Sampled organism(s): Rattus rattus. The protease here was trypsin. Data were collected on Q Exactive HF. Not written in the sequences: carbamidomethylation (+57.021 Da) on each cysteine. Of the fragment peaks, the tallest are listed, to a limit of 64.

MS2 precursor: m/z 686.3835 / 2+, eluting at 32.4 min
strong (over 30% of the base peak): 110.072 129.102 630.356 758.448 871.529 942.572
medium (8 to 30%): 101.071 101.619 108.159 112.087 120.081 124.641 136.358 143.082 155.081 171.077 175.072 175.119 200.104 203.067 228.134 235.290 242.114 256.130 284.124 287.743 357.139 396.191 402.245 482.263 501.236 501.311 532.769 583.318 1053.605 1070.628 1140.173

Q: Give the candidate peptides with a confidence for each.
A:
#1 DSVQALKEVQVR: 99%

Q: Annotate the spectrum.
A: y(1) 175.119, y(3) 402.245, y(4) 501.311, y(5) 630.356, y(6) 758.448, y(7) 871.529, y(8) 942.572, y(9) 1070.628, b(2) 203.067, b(5) 501.236, y(9)-NH3 1053.605, b(3)-H2O 284.124, a(2) 175.072, int. QA 200.104, int. VQ 228.134, immonium Q 101.071, immonium R-NH3 112.087